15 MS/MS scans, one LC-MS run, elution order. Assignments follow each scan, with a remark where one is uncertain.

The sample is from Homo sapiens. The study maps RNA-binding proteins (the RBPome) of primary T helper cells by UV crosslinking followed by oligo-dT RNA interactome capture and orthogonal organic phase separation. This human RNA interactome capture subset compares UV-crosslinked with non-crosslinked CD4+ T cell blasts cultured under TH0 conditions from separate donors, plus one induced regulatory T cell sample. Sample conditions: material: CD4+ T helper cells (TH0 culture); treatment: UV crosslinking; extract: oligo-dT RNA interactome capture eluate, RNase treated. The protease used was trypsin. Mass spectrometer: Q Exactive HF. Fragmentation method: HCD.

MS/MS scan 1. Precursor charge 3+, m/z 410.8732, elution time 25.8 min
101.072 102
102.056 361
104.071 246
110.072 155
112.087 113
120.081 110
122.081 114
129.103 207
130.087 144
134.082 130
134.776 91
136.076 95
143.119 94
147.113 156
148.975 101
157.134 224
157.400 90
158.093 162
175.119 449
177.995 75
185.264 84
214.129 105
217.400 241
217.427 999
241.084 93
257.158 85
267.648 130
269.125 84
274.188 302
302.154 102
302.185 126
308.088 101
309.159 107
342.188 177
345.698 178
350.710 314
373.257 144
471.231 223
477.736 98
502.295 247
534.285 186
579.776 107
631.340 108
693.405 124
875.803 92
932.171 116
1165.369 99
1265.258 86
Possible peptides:
1) (cam)-RQEEEEVVR [90%]
Share of listed intensity explained: 32% | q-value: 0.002
Labelled peaks:
175.119,y(1)
102.056,E immonium
274.188,y(2)
502.295,y(4)
471.231,b(3)
342.188,b(2)
158.093,y(1)-NH3
373.257,y(3)
112.087,R-NH3 immonium
631.340,y(5)
214.129,b(1)
101.072,Q immonium
257.158,y(2)-NH3

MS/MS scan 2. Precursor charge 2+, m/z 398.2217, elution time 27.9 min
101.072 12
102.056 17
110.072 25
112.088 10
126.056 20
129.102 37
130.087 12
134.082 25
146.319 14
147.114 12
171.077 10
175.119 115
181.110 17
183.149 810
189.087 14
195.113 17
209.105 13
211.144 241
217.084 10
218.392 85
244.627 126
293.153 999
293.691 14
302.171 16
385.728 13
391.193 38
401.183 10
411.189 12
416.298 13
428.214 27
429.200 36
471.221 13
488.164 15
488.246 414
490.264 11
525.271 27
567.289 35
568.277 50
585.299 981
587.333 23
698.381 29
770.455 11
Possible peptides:
1) PLPPSER [99%]
Share of listed intensity explained: 89% | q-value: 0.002
Labelled peaks:
293.153,y(5)++
585.299,y(5)
183.149,a(2)
488.246,y(4)
211.144,b(2)
244.627,y(4)++
175.119,y(1)
568.277,y(5)-NH3
391.193,y(3)
567.289,y(5)-H2O
698.381,y(6)
195.113,int PP
102.056,E immonium
189.087,int SE-CO
471.221,y(4)-NH3
411.189,int PPSE
112.088,R-NH3 immonium
217.084,int SE

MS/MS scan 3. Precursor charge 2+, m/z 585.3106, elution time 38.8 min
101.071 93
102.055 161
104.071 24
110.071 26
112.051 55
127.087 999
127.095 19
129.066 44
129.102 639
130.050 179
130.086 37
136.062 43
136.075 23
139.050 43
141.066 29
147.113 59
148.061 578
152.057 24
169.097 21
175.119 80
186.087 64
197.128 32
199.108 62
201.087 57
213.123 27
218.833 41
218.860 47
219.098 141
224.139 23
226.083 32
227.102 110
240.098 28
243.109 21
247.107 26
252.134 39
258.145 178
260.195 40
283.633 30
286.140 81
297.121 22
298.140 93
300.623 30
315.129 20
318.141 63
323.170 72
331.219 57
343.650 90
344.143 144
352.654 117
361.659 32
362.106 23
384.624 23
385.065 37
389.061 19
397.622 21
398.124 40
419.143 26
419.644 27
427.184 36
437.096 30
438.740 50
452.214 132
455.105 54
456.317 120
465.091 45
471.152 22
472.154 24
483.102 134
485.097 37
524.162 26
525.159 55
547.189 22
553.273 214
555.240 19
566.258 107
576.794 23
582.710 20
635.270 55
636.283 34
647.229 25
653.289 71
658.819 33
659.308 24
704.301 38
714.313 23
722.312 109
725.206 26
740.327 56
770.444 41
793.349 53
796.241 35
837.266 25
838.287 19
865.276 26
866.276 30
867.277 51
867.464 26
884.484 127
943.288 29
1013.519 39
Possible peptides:
1) (cam)-VENGQEPVIK [65%]
2) VE(cam)NGQEPVIK [10%]
Labelled peaks, assuming the first:
129.102,a(1)
258.145,a(2)
102.055,E immonium
884.484,y(8)
456.317,y(4)
101.071,Q immonium
286.140,b(2)
147.113,y(1)
793.349,b(7)-H2O
770.444,y(7)
260.195,y(2)
1013.519,y(9)
130.086,y(1)-NH3
867.464,y(8)-NH3
714.313,b(6)
576.794,parent-NH3++
297.121,int GQE-H2O
315.129,int GQE

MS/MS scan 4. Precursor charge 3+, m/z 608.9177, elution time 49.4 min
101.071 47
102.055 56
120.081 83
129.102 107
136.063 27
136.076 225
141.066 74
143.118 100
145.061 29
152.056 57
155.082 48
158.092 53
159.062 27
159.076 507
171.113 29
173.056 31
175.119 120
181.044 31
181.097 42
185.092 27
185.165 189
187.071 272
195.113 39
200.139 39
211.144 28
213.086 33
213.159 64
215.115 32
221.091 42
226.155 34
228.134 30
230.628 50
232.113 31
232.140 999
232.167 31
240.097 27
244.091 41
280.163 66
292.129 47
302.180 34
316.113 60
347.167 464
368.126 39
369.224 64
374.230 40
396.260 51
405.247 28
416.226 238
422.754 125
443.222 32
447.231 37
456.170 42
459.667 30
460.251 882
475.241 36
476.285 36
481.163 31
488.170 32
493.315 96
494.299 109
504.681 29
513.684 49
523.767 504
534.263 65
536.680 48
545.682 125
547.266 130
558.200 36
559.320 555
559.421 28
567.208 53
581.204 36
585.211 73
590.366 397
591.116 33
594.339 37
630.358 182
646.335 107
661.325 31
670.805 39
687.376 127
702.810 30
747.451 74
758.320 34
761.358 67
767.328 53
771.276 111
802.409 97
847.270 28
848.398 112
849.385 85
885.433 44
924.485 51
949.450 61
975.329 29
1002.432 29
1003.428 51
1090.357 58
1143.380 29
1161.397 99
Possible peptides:
1) DAED(cam)AMDAM(ox)DGAVLDGR [40%]
2) DAEDAMD(cam)AM(ox)DGAVLDGR [10%]
3) (cam)-DAEDAMDAM(ox)DGAVLDGR [10%]
Labelled peaks, assuming the first:
232.140,y(2)
460.251,y(4)
559.320,y(5)
159.076,a(2)
347.167,y(3)
187.071,b(2)
185.165,int VL-CO
630.358,y(6)
687.376,y(7)
175.119,y(1)
143.118,int AV-CO
802.409,y(8)
280.163,y(5)++
213.159,int VL
316.113,b(3)
102.055,E immonium
158.092,y(1)-NH3
230.628,y(4)++
244.091,int D(cam)A
215.115,y(2)-NH3
443.222,y(4)-NH3
173.056,int DG
228.134,int GAV
145.061,int DG-CO
171.113,int AV

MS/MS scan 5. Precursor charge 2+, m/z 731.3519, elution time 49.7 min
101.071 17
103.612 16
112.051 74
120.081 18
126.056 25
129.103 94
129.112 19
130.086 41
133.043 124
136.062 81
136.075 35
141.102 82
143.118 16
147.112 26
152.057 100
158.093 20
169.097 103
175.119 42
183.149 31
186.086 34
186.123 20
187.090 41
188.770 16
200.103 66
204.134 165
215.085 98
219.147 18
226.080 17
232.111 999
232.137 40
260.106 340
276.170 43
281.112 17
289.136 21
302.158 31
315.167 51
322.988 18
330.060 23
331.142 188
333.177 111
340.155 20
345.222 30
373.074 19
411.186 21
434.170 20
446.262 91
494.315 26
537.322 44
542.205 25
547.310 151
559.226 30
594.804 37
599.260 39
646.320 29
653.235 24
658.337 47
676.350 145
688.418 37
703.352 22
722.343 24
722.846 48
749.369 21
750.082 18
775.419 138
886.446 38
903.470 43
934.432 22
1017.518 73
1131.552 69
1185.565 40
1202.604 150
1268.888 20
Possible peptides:
1) C(cam)VANNQVETLE(cam)K [75%]
Labelled peaks:
232.111,a(2)
260.106,b(2)
331.142,b(3)
547.310,y(4)
1202.604,y(10)
676.350,y(5)
775.419,y(6)
133.043,a(1)
333.177,y(2)
129.103,y(1)-H2O
446.262,y(3)
1017.518,y(8)
1131.552,y(9)
315.167,y(2)-H2O
722.846,parent-NH3++
658.337,y(5)-H2O
903.470,y(7)
130.086,y(1)-NH3
1185.565,y(10)-NH3
886.446,y(7)-NH3
186.086,int AN
559.226,b(5)
147.112,y(1)
542.205,b(5)-NH3
722.343,parent-H2O++
158.093,int AN-CO
101.071,Q immonium

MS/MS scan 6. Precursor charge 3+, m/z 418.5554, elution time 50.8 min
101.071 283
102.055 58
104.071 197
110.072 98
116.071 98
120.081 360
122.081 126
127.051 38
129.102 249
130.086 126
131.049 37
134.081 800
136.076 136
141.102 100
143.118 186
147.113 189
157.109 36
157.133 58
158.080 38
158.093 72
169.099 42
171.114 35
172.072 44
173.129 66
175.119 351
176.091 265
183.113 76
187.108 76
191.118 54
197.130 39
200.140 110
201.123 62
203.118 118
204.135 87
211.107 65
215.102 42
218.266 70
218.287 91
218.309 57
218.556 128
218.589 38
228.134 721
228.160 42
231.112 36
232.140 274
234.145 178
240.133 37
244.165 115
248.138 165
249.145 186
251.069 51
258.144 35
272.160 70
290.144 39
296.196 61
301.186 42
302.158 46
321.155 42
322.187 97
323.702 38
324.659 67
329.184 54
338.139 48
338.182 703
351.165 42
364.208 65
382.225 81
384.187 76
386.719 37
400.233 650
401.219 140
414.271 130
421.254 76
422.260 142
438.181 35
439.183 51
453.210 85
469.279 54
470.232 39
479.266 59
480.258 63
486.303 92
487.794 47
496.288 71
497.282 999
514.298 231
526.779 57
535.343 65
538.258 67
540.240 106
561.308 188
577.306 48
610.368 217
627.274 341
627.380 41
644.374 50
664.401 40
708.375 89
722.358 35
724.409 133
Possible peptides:
1) (cam)-KGTGLLSSDYR [25%]
Labelled peaks:
338.182,y(2)
175.119,y(1)
627.274,y(5)
514.298,b(5)
401.219,b(4)
136.076,Y immonium
540.240,y(4)
486.303,a(5)
453.210,y(3)
384.187,b(4)-NH3
158.093,y(1)-NH3
496.288,b(5)-H2O
272.160,int TGL
329.184,int GTGL
321.155,y(2)-NH3
627.380,b(6)
157.109,y(1)-H2O

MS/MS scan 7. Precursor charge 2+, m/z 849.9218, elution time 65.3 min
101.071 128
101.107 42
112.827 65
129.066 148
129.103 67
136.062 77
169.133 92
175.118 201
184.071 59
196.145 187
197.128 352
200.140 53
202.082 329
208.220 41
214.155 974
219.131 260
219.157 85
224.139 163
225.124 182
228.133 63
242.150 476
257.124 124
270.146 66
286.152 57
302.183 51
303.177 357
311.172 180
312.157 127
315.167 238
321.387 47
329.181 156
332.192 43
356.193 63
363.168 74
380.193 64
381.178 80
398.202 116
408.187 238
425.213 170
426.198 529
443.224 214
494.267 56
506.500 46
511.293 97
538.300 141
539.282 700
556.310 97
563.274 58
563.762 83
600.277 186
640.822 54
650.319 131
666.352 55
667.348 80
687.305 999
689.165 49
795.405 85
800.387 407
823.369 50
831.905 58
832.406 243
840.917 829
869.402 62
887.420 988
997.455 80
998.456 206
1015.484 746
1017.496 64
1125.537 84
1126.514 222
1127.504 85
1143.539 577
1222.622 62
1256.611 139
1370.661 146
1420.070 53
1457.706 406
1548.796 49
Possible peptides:
1) QISNLQQSISD(-h2o)AEQR [70%]
2) QISNLQQSISDAE(-h2o)QR [15%]
Labelled peaks, assuming the first:
687.305,y(6)
887.420,y(8)
214.155,a(2)
840.917,parent-H2O++
1015.484,y(9)
539.282,b(5)-NH3
1143.539,y(10)
426.198,b(4)-NH3
242.150,b(2)
800.387,y(7)
1457.706,y(13)
303.177,y(2)
202.082,int SN
315.167,int ISN
1126.514,y(10)-NH3
443.224,b(4)
998.456,y(9)-NH3
175.118,y(1)
600.277,y(5)
225.124,b(2)-NH3
311.172,b(3)-H2O
425.213,b(4)-H2O
224.139,b(2)-H2O
329.181,b(3)
1370.661,y(12)
538.300,b(5)-H2O
1256.611,y(11)
101.071,a(1)
312.157,b(3)-NH3
257.124,int QQ
556.310,b(5)
795.405,b(7)-NH3
1125.537,y(10)-H2O
563.762,y(10)-NH3++
997.455,y(9)-H2O
667.348,b(6)-NH3
228.133,int NL
356.193,int NLQ
869.402,y(8)-H2O
184.071,int SN-H2O
563.274,y(10)-H2O++
286.152,y(2)-NH3
666.352,b(6)-H2O
200.140,int NL-CO

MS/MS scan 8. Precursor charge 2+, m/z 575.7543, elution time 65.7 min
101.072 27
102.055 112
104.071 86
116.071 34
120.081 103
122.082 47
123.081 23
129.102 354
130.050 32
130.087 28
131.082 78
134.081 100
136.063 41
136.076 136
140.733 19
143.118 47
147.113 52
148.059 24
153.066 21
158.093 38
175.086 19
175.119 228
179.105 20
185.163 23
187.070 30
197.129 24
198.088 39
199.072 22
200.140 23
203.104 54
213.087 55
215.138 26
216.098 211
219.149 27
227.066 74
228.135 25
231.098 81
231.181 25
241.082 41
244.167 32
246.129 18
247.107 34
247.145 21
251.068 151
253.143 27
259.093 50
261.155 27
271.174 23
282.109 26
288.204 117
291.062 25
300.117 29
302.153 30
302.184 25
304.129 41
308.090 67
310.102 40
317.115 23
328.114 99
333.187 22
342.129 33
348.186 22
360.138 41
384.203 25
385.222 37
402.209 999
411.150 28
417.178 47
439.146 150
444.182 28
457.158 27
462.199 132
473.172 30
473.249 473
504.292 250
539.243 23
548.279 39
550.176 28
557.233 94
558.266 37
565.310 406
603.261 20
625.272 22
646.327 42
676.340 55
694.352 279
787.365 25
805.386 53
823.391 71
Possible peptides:
1) ED(-h2o)TEEYNLR [50%]
2) EDT(-h2o)EEYNLR [25%]
3) E(-h2o)DTEEYNLR [10%]
Labelled peaks, assuming the first:
565.310,y(4)
694.352,y(5)
175.119,y(1)
439.146,b(4)-H2O
136.076,Y immonium
288.204,y(2)
102.055,a(1)
328.114,b(3)
227.066,b(2)
823.391,y(6)
676.340,y(5)-H2O
805.386,y(6)-H2O
360.138,int TEE
310.102,b(3)-H2O
548.279,y(4)-NH3
158.093,y(1)-NH3
385.222,y(3)-NH3
342.129,int TEE-H2O
300.117,a(3)
457.158,b(4)
271.174,y(2)-NH3
199.072,a(2)

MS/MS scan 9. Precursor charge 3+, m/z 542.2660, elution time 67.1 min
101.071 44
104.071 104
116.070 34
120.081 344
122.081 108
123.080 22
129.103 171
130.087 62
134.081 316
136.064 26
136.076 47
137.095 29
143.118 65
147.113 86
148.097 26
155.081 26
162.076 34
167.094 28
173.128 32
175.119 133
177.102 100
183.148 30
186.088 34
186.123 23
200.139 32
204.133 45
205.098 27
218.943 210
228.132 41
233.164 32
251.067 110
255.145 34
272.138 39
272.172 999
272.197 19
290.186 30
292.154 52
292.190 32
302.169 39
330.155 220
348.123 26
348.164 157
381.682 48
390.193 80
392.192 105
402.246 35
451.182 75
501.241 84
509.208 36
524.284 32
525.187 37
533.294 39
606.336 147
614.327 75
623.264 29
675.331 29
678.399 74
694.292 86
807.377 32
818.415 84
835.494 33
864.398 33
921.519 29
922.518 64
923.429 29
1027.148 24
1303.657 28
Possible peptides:
1) ANEH(cam)QGIGFLNDPR [50%]
2) ANE(cam)HQGIGFLNDPR [15%]
3) (cam)-ANEHQGIGFLNDPR [10%]
Labelled peaks, assuming the first:
272.172,y(2)
120.081,F immonium
175.119,y(1)
694.292,b(6)
501.241,y(4)
818.415,y(7)
614.327,y(5)
101.071,Q immonium
228.132,int GIG
509.208,b(4)
255.145,y(2)-NH3
186.088,b(2)
864.398,b(8)
807.377,b(7)

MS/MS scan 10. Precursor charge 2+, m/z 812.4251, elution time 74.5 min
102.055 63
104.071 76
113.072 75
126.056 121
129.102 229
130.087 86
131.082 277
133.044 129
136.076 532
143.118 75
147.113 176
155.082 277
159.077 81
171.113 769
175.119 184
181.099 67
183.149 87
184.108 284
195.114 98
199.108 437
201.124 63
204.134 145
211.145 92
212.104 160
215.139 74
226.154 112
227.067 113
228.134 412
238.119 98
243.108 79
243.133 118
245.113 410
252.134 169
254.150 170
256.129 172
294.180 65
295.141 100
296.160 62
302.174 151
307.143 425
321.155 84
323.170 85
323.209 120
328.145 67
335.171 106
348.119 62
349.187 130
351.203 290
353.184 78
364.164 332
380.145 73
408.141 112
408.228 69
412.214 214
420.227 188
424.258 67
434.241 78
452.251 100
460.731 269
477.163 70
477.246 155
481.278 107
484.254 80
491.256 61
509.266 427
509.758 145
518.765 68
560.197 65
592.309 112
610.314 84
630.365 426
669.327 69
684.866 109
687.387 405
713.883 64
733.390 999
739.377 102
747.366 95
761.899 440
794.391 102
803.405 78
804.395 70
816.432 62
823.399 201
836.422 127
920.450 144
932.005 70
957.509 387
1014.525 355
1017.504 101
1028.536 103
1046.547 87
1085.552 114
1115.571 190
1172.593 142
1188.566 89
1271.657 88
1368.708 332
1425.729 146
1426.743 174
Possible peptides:
1) TPPGVSAPTE(cam)PLLC(cam)K [70%]
Labelled peaks:
171.113,a(2)
761.899,y(14)++
199.108,b(2)
630.365,y(5)
307.143,y(2)
1014.525,y(8)
351.203,int PPGV
129.102,y(1)-H2O
420.227,y(3)
147.113,y(1)
1426.743,y(13) iso1
256.129,int SAP
254.150,int PGV
252.134,int PPG
1425.729,y(13)
1172.593,y(10)
133.044,C(cam) immonium
1085.552,y(9)
592.309,b(7)-H2O
335.171,b(4)-H2O
452.251,b(5)
238.119,int SAP-H2O
1271.657,y(11)
130.087,y(1)-NH3
610.314,b(7)
434.241,b(5)-H2O
803.405,parent-H2O++
353.184,b(4)
424.258,a(5)
181.099,b(2)-H2O
296.160,b(3)
816.432,y(6)

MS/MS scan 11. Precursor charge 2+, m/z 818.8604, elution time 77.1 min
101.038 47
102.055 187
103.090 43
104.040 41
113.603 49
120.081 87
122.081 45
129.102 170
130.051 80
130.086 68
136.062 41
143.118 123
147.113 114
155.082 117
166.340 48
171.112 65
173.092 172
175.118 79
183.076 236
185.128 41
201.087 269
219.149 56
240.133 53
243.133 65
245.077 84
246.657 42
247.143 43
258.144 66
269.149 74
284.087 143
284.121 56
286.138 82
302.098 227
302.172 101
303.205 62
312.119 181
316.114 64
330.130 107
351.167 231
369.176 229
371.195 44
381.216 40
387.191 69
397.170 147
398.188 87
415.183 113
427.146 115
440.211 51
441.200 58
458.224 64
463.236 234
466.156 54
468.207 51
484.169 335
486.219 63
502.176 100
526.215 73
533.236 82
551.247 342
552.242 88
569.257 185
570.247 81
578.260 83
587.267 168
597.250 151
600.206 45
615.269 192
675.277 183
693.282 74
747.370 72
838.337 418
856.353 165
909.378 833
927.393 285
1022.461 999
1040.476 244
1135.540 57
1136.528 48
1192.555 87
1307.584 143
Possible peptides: unidentified

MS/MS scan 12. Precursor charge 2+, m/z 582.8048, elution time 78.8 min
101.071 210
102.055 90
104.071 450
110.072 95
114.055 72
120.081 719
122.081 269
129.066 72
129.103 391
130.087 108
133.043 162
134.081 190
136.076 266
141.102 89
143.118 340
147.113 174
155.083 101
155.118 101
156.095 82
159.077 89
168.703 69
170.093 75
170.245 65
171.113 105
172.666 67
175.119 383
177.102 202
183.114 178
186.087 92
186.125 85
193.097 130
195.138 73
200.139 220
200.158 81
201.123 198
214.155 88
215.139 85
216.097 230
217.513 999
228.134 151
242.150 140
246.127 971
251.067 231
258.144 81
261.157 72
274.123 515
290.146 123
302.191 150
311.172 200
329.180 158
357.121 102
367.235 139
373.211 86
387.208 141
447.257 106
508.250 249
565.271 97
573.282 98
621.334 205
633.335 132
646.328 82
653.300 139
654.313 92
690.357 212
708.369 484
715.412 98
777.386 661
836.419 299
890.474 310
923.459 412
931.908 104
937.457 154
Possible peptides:
1) AGLSQSLFE(cam)R [75%]
Labelled peaks:
120.081,F immonium
708.369,y(5)
923.459,y(7)
175.119,y(1)
836.419,y(6)
508.250,y(3)
690.357,y(5)-H2O
101.071,a(2)
621.334,y(4)
311.172,b(4)-H2O
329.180,b(4)
242.150,b(3)
214.155,a(3)
258.144,int GLS
129.066,b(2)

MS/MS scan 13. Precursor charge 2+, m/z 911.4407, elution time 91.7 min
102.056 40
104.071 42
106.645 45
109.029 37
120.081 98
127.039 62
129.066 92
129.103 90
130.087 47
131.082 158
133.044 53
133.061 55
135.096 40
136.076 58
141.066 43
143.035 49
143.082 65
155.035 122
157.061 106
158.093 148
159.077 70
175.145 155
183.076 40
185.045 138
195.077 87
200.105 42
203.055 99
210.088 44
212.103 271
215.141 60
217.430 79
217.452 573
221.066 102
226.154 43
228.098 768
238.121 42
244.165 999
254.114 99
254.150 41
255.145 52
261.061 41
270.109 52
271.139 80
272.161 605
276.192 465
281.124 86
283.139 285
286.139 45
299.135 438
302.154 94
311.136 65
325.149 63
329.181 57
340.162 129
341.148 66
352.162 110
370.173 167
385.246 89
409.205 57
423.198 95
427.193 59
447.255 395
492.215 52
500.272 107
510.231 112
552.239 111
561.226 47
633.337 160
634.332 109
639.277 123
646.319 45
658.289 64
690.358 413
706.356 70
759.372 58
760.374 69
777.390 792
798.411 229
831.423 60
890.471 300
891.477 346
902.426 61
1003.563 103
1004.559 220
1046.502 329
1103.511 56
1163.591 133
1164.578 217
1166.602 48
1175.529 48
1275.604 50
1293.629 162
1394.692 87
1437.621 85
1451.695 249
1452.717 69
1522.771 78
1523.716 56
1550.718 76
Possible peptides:
1) (cam)-TIIDFEPNETTDLEK [70%]
Labelled peaks:
244.165,a(2)
272.161,b(2)
1046.502,y(9)
131.082,a(1)
500.272,b(4)
120.081,F immonium
129.103,y(1)-H2O
385.246,b(3)
1437.621,y(12)
1550.718,y(13)
159.077,b(1)
706.356,y(6)
341.148,int EPN
902.426,parent-H2O++
409.205,y(7)-H2O++
1175.529,y(10)
130.087,y(1)-NH3
254.150,b(2)-H2O
102.056,E immonium

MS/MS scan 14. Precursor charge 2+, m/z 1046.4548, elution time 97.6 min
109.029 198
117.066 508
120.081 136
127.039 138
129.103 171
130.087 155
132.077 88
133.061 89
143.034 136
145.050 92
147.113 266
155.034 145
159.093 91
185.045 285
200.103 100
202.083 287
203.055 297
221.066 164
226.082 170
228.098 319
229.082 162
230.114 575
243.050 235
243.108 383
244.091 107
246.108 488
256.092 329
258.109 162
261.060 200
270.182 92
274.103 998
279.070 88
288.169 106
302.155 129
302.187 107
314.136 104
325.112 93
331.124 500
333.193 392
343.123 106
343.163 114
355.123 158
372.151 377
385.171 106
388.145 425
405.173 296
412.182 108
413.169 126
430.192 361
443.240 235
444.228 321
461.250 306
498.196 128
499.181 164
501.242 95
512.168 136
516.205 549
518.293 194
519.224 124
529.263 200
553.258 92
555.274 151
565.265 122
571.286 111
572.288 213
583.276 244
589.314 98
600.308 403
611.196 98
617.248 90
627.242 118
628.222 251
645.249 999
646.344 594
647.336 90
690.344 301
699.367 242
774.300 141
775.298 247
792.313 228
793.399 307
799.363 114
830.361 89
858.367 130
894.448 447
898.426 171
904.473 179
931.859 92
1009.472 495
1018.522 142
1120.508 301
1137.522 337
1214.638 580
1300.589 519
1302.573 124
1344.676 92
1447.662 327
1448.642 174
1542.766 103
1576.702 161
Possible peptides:
1) (cam)-SENQEFYQDTFGQQWK [40%]
2) SE(cam)NQEFYQDTFGQQWK [30%]
Labelled peaks, assuming the first:
645.249,b(5)
274.103,b(2)
230.114,int QE-CO
516.205,b(4)
1300.589,y(10)
117.066,a(1)
1009.472,y(8)
246.108,a(2)
894.448,y(7)
388.145,b(3)
333.193,y(2)
243.108,int NQ
372.151,int ENQ
1137.522,y(9)
256.092,b(2)-H2O
1447.662,y(11)
444.228,y(3)-NH3
793.399,y(6)
461.250,y(3)
1120.508,y(9)-NH3
147.113,y(1)
628.222,b(5)-NH3
775.298,b(6)-NH3
443.240,y(3)-H2O
792.313,b(6)
572.288,y(4)-NH3
129.103,y(1)-H2O
226.082,int EN-H2O
499.181,b(4)-NH3
258.109,int QE
1576.702,y(12)
130.087,y(1)-NH3
774.300,b(6)-H2O
120.081,F immonium
498.196,b(4)-H2O
627.242,b(5)-H2O
244.091,int EN
589.314,y(4)
159.093,W immonium
617.248,a(5)

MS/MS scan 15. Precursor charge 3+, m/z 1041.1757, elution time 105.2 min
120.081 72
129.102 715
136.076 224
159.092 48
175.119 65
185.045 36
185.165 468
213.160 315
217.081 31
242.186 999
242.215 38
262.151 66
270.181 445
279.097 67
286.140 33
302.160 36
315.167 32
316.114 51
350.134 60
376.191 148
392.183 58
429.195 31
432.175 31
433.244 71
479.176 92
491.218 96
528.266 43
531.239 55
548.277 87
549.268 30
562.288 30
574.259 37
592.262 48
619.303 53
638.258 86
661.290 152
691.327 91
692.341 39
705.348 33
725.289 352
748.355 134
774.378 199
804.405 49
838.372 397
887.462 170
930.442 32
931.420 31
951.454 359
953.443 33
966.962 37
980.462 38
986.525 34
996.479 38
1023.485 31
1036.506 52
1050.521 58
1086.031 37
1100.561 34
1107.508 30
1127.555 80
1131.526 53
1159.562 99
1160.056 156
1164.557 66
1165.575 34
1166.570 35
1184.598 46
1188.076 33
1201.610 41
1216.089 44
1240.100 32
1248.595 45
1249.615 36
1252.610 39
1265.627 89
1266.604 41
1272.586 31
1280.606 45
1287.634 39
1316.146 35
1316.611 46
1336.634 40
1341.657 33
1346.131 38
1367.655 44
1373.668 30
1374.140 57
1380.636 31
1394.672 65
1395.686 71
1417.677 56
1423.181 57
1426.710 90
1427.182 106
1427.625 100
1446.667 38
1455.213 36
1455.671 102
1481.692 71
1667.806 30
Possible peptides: none found